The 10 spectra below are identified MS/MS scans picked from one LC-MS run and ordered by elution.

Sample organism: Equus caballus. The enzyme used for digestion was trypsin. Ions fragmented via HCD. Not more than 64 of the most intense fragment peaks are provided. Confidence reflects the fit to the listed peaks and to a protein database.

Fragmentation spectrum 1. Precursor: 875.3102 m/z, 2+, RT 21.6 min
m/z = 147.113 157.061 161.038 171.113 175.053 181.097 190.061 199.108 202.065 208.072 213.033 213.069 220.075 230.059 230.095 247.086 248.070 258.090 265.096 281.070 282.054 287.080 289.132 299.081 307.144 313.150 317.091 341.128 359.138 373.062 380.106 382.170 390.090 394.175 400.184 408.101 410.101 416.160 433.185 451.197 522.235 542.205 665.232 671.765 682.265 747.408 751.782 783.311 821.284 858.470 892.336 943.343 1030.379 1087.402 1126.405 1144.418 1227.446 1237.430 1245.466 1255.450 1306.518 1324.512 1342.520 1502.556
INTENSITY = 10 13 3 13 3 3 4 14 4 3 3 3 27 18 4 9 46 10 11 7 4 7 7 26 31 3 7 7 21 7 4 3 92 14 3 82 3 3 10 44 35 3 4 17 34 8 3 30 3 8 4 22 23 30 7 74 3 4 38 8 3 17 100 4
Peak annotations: 1342.520 (y_13), 390.090 (b_3-H2O), 408.101 (b_3), 1144.418 (y_11), 248.070 (b_2), 451.197 (y_4), 1245.466 (y_12), 522.235 (y_5), 682.265 (y_6), 307.144 (y_2), 1087.402 (y_10), 783.311 (y_7), 220.075 (a_2), 1030.379 (y_9), 943.343 (y_8), 359.138 (int C[Carbamidomethyl]PT), 230.059 (b_2-H2O), 1324.512 (y_13-H2O), 671.765 (y_13++), 199.108 (int PT), 394.175 (y_3), 171.113 (int PT-CO), 258.090 (int C[Carbamidomethyl]P), 147.113 (y_1), 433.185 (y_4-H2O), 1126.405 (y_11-H2O), 341.128 (int C[Carbamidomethyl]PT-H2O), 289.132 (y_2-H2O), 665.232 (y_6-NH3), 230.095 (int C[Carbamidomethyl]P-CO), 1502.556 (y_14), 380.106 (a_3), 400.184 (int PTGGS), 1227.446 (y_12-H2O), 751.782 (y_14++), 313.150 (int PTGG), 181.097 (int PT-H2O), 416.160 (int C[Carbamidomethyl]PTG)
Proposed sequence: C[Carbamidomethyl]SC[Carbamidomethyl]PTGGSC[Carbamidomethyl]TC[Carbamidomethyl]AGSC[Carbamidomethyl]K, 99%
Intensity explained: 85%; Bonds covered: 14 of 15; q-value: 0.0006

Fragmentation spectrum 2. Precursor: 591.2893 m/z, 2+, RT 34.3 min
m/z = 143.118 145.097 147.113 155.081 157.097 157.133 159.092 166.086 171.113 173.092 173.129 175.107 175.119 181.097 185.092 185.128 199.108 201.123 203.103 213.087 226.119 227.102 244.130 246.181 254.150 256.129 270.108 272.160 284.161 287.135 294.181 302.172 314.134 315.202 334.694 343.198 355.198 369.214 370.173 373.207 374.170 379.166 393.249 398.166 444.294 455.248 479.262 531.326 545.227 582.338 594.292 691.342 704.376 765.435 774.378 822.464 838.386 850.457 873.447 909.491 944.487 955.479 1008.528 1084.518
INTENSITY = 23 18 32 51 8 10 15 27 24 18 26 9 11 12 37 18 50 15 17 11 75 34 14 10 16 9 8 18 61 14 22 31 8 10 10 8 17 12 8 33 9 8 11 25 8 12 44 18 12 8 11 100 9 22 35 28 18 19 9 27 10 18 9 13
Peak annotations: 691.342 (y_6), 226.119 (b_3-H2O), 155.081 (b_2-H2O), 479.262 (y_4), 774.378 (y_7-CH4SO), 147.113 (y_1), 398.166 (int PDGQ), 294.181 (y_2), 173.092 (b_2), 272.160 (int TAV), 145.097 (a_2), 254.150 (int TAV-H2O), 244.130 (b_3), 594.292 (y_5), 944.487 (y_9-CH4SO), 315.202 (a_4), 873.447 (y_8-CH4SO), 270.108 (int PDG), 343.198 (b_4)
Proposed sequence: ATAVM[Oxidation]PDGQFK via the M+1 peak, 90%
Intensity explained: 39%; Bonds covered: 8 of 10

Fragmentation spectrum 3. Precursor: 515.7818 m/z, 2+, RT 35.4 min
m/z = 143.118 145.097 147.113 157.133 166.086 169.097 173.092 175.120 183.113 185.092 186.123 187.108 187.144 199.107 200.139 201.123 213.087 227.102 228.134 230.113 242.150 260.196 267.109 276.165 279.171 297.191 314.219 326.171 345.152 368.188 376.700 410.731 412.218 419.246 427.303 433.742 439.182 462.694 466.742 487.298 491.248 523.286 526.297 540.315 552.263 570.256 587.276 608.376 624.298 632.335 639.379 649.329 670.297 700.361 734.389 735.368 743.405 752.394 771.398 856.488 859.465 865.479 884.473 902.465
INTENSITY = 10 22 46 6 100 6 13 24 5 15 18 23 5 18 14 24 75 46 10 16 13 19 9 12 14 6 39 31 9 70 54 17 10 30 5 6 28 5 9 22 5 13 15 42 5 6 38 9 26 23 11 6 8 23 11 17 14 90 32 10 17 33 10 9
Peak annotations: 166.086 (y_1), 752.394 (b_7), 368.188 (b_7-NH3++), 376.700 (b_7++), 540.315 (b_5), 314.219 (b_3), 865.479 (b_8), 326.171 (int PDI), 439.182 (int PEPD), 186.123 (b_2), 735.368 (b_7-NH3), 279.171 (y_2), 523.286 (b_5-NH3), 734.389 (b_7-H2O), 412.218 (int GKPE), 902.465 (y_8), 169.097 (b_2-NH3), 297.191 (b_3-NH3), 552.263 (int PEPDI), 491.248 (y_4)
Proposed sequence: KGKPEPDIF, 99%
Intensity explained: 44%; Bonds covered: 6 of 8; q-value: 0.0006; Protein's organism: Equus caballus

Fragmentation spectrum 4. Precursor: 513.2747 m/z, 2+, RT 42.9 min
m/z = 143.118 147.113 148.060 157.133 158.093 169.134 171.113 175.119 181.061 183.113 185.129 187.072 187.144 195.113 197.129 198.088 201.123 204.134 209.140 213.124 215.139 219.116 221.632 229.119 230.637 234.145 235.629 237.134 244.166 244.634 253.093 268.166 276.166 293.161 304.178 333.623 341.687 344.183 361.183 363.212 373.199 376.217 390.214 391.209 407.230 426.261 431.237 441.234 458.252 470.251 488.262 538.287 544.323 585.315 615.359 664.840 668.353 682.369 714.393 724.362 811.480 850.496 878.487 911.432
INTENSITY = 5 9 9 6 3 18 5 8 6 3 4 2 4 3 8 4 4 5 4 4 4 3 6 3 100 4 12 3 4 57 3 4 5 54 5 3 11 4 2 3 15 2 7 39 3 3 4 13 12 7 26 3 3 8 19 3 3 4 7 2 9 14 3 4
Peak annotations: 244.634 (b_4++), 293.161 (b_5++), 391.209 (b_3), 488.262 (b_4), 169.134 (int PV-CO), 373.199 (b_3-H2O), 850.496 (a_8), 441.234 (y_4), 235.629 (b_4-H2O++), 341.687 (b_6++), 148.060 (y_1), 197.129 (int PV), 585.315 (b_5), 470.251 (b_4-H2O), 390.214 (b_7++), 304.178 (b_2), 344.183 (y_3), 682.369 (b_6), 431.237 (b_8-NH3++), 363.212 (a_3), 878.487 (b_8), 195.113 (int PP), 538.287 (y_5), 229.119 (y_2-H2O)
Proposed sequence: RFSPPPPVE, 99%
Intensity explained: 53%; Bonds covered: 7 of 8; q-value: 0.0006; Protein's organism: Equus caballus

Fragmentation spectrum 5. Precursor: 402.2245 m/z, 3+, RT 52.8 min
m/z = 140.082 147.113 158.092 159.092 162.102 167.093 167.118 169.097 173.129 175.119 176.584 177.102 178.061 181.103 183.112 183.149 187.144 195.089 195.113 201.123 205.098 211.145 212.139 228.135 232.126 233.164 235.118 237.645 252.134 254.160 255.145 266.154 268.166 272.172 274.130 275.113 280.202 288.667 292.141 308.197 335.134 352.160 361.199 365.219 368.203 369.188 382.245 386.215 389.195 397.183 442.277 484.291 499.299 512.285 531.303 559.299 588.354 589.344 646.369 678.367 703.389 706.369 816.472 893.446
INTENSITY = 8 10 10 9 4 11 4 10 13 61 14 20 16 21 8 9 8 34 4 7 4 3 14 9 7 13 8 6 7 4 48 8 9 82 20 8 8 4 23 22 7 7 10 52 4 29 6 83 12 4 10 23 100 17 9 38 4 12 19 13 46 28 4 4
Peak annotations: 499.299 (y_4), 386.215 (y_3), 272.172 (y_2), 175.119 (y_1), 365.219 (int PPLG), 255.145 (y_2-NH3), 703.389 (y_6), 559.299 (b_6), 195.089 (b_2), 369.188 (y_3-NH3), 706.369 (b_7), 292.141 (b_3), 308.197 (int PPL), 274.130 (b_3-H2O), 177.102 (int GF-CO), 646.369 (y_5), 512.285 (int PPLGF), 389.195 (b_4), 167.093 (a_2), 158.092 (y_1-NH3), 361.199 (a_4), 531.303 (a_6), 228.135 (int LN), 268.166 (int PLG), 183.149 (int PL-CO), 235.118 (int HP), 368.203 (y_3-H2O), 167.118 (int PP-CO), 254.160 (y_2-H2O), 816.472 (y_7), 195.113 (int PP), 205.098 (int GF), 211.145 (int PL)
Proposed sequence: GHPPLGFLNPR, 99%
Intensity explained: 74%; Bonds covered: 9 of 10; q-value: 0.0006; Protein's organism: Equus caballus

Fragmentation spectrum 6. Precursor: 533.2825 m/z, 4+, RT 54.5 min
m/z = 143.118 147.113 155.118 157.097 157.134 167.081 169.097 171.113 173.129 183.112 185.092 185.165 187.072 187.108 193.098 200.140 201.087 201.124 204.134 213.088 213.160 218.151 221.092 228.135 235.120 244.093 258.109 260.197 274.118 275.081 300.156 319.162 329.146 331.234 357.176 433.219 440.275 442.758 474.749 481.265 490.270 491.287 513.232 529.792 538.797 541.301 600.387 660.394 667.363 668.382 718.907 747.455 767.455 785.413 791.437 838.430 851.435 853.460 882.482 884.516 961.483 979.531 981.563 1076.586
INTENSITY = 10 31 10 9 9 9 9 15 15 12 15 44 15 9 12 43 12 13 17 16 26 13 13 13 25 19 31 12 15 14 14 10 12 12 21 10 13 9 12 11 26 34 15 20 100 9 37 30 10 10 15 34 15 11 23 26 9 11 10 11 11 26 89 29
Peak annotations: 538.797 (y_9++), 185.165 (a_2), 258.109 (int AGE), 147.113 (y_1), 1076.586 (y_9), 490.270 (y_8++), 979.531 (y_8), 213.160 (b_2), 529.792 (y_9-H2O++), 767.455 (y_6), 513.232 (int PSVND), 440.275 (y_3), 329.146 (int VND), 481.265 (y_8-H2O++), 668.382 (y_5), 882.482 (y_7), 541.301 (b_6)
Proposed sequence: VLAGEAPSVNDPPDVLDRHK via the M+1 peak, 90%
Intensity explained: 34%; Bonds covered: 9 of 19; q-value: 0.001; Protein's organism: Equus caballus

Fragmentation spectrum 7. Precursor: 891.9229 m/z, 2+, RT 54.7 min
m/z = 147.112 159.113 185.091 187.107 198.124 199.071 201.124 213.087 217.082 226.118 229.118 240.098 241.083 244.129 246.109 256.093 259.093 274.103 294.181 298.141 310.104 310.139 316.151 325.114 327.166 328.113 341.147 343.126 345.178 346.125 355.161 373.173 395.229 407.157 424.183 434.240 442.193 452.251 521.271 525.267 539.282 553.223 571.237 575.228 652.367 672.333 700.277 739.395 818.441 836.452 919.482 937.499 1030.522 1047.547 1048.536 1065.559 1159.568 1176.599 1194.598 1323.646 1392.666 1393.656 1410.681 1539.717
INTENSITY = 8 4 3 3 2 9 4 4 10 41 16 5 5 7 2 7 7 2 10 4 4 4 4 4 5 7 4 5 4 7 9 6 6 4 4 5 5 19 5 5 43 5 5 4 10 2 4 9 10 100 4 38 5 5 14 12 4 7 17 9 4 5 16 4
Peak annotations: 836.452 (y_8), 539.282 (y_5), 226.118 (b_3-H2O), 937.499 (y_9), 452.251 (y_4), 1194.598 (y_11), 229.118 (int VE), 1410.681 (y_13), 1048.536 (y_10-NH3), 1065.559 (y_10), 217.082 (int ES), 652.367 (y_6), 818.441 (y_8-H2O), 294.181 (y_2), 199.071 (int ES-H2O), 739.395 (y_7), 1323.646 (y_12), 355.161 (b_4-H2O), 147.112 (y_1), 346.125 (int ESE), 328.113 (int ESE-H2O), 244.129 (b_3), 259.093 (int EE), 1176.599 (y_11-H2O), 395.229 (y_3), 373.173 (b_4), 1393.656 (y_13-NH3), 442.193 (b_5-H2O), 571.237 (b_6-H2O), 241.083 (int EE-H2O), 327.166 (int QTP), 1047.547 (y_10-H2O), 434.240 (y_4-H2O), 521.271 (y_5-H2O), 201.124 (int SI), 345.178 (a_4), 1539.717 (y_14), 159.113 (int SV-CO), 1392.666 (y_13-H2O), 700.277 (b_7-H2O), 298.141 (int SVE-H2O), 919.482 (y_9-H2O), 316.151 (int SVE), 187.107 (int SV), 185.091 (int PS), 246.109 (int SGT)
Proposed sequence: GSVESEEQTPSISGTFK, 99%
Intensity explained: 88%; Bonds covered: 14 of 16; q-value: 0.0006; Protein's organism: Equus caballus

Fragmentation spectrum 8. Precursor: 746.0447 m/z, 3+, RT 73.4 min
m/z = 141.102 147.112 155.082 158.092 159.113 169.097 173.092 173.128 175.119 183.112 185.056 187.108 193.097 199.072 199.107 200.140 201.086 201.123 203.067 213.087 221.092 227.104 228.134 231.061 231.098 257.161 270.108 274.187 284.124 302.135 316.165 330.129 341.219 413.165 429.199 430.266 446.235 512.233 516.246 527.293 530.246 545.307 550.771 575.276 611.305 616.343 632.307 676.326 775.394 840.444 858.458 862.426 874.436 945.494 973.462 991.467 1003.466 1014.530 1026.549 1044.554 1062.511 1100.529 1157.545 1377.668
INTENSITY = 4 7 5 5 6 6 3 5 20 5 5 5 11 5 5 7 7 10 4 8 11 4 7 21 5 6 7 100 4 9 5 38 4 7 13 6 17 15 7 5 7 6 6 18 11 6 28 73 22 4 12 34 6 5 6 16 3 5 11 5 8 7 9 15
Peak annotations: 274.187 (y_2), 676.326 (y_6), 330.129 (b_3), 862.426 (y_8), 775.394 (y_7), 231.061 (b_2), 175.119 (y_1), 575.276 (y_5), 446.235 (y_4), 991.467 (y_9), 1377.668 (y_13), 512.233 (b_5-H2O), 429.199 (b_4), 858.458 (b_8), 611.305 (b_6-H2O), 1026.549 (b_10), 201.123 (int VT), 302.135 (a_3), 213.087 (int TE-H2O), 1062.511 (y_10), 530.246 (b_5), 201.086 (int AE), 516.246 (int PAFAE), 159.113 (int SV-CO), 430.266 (int TVKT), 169.097 (int PA), 257.161 (y_2-NH3), 973.462 (y_9-H2O), 316.165 (int PAF), 183.112 (int VT-H2O), 199.107 (int TP), 173.128 (int VT-CO), 158.092 (y_1-NH3), 231.098 (int TE), 187.108 (int SV), 840.444 (b_8-H2O), 141.102 (int PA-CO), 203.067 (a_2), 173.092 (int AE-CO)
Proposed sequence: DDVVTVKTPAFAESVTEGDVR via the M+1 peak, 99%
Intensity explained: 76%; Bonds covered: 15 of 20; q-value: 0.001; Protein's organism: Equus caballus

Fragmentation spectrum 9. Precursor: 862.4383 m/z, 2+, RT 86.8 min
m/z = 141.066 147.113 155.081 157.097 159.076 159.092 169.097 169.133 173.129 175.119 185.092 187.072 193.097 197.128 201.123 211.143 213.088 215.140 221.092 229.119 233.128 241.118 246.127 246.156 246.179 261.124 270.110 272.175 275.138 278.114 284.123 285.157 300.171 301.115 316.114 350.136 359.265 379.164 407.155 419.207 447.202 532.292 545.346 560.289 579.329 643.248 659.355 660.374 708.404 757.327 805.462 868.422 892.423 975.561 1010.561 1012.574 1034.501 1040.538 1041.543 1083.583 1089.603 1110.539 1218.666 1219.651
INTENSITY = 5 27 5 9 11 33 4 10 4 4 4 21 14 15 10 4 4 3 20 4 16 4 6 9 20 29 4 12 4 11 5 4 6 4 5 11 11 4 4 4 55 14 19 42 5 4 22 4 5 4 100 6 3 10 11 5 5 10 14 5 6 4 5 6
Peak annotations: 805.462 (y_6), 447.202 (int PYW), 560.289 (int IPYW), 159.092 (imm(W)), 147.113 (y_1), 659.355 (int PYWIV), 246.179 (y_2), 545.346 (y_4), 350.136 (int YGE), 359.265 (y_3), 278.114 (int GYG), 975.561 (y_8), 157.097 (b_2), 1089.603 (y_9), 1218.666 (y_10), 708.404 (y_5), 316.114 (int GEE), 285.157 (int NGI), 301.115 (int ENG), 407.155 (int GYGE)
Proposed sequence: VGYGEENGIPYWIVK, 99%
Intensity explained: 54%; Bonds covered: 10 of 14; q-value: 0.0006

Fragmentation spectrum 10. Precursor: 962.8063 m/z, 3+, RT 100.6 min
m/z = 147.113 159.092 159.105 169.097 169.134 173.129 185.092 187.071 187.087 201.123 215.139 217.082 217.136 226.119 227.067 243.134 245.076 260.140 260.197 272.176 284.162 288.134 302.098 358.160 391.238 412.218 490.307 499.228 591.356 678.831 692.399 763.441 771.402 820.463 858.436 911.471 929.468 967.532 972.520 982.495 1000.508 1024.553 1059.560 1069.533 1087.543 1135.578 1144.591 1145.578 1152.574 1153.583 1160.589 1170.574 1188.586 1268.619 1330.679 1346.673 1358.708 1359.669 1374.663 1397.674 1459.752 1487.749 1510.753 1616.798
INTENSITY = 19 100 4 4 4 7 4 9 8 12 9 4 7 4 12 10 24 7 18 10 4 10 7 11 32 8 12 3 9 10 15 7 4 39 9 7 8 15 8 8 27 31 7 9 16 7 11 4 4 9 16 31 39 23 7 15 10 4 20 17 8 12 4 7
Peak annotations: 159.092 (imm(W)), 1188.586 (b_12), 820.463 (y_8), 391.238 (y_3), 1024.553 (y_10), 1170.574 (b_12-H2O), 1000.508 (b_10), 245.076 (b_2), 1268.619 (y_12), 1374.663 (b_13), 147.113 (y_1), 260.197 (y_2), 1397.674 (y_13), 1087.543 (b_11), 1160.589 (a_12), 692.399 (y_6), 1346.673 (a_13), 967.532 (y_9), 227.067 (b_2-H2O), 1487.749 (b_14), 201.123 (int IS), 490.307 (y_4), 358.160 (b_3), 243.134 (int LE), 288.134 (int TW), 678.831 (b_13-H2O++), 1153.583 (y_11), 858.436 (b_8), 1069.533 (b_11-H2O), 187.071 (int EG), 215.139 (int LE-CO), 591.356 (y_5), 972.520 (a_10), 929.468 (b_9), 1459.752 (a_14), 982.495 (b_10-H2O), 260.140 (int TW-CO), 763.441 (y_7), 1616.798 (b_15), 302.098 (int DEG), 911.471 (b_9-H2O), 173.129 (int IS-CO), 1135.578 (y_11-H2O), 771.402 (b_7), 1510.753 (y_14), 217.082 (a_2)
Proposed sequence: EDISGRLSAASTWLEDEGFGATTVMLK via the M+2 peak, 99%
Intensity explained: 87%; Bonds covered: 22 of 26; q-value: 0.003; Protein's organism: Equus caballus